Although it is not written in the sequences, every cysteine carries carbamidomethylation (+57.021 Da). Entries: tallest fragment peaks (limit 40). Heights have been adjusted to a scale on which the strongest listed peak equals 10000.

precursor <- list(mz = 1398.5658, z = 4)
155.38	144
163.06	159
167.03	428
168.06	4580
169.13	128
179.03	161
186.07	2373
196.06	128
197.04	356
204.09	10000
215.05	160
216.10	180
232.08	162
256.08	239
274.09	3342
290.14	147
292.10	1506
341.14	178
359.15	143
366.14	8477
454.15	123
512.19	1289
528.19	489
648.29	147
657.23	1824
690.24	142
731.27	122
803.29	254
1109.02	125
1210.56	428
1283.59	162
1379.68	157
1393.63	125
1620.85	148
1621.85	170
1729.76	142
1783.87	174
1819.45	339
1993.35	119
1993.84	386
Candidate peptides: none found

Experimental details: Digestion was done with trypsin. Precursor fragmentation: HCD.